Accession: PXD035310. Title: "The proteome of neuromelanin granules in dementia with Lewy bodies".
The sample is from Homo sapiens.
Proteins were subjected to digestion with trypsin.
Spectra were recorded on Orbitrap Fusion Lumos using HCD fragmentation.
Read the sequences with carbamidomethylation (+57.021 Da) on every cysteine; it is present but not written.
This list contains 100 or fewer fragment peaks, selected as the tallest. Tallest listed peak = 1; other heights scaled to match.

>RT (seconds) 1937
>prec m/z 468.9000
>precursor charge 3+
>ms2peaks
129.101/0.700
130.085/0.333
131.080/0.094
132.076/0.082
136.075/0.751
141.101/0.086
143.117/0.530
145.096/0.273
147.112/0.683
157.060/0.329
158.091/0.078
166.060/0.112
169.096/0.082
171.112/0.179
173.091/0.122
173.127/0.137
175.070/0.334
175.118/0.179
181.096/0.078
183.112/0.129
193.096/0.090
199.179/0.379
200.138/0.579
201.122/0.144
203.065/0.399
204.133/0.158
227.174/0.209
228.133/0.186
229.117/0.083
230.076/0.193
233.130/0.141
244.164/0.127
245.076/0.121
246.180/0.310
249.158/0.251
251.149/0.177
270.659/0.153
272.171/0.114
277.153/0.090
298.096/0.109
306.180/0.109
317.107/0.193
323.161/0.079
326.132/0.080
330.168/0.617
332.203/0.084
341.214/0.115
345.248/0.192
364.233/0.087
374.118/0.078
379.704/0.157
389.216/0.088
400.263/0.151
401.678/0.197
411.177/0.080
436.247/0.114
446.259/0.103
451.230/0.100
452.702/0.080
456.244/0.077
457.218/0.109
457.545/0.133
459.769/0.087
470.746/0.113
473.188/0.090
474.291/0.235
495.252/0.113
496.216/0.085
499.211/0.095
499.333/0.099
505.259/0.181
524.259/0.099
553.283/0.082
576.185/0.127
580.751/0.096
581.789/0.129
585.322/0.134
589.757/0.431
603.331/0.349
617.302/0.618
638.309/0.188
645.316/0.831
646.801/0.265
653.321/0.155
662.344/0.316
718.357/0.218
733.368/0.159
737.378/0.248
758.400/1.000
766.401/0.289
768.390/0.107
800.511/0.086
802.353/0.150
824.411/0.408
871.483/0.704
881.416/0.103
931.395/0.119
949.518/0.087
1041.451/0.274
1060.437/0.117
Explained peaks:
- 147.112: y1+
- 246.180: y2+
- 345.248: y3+
- 173.127: y3++
- 474.291: y4+
- 603.331: y5+
- 718.357: y6+
- 881.416: y7+
- 1041.451: y8+
- 589.757: y9++
- 227.174: b2+
- 364.233: b3+
- 524.259: b4+
- 802.353: b6+
- 401.678: b6++
- 931.395: b7+
- 1060.437: b8+
- 129.101: y1-H2O+
- 130.085: y1-NH3+
- 585.322: y5-H2O+
- 580.751: y9-H2O++
- 199.179: a2+
- 374.118: int DEE
- 411.177: int IHC
- 473.188: int DEEV
- 576.185: int HCYD
- 136.075: immonium Y
Candidate sequences:
* LIHCYDEEVVK - confident, 99%
PTMs: only the fixed ones | Chemical formula: C62H97N15O20S | Calculated mass: 1403.6755 Da | Share of listed intensity explained: 31% | Backbone bonds with an ion: 9 of 10 | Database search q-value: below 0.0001 | Residues whose order the peaks leave open: none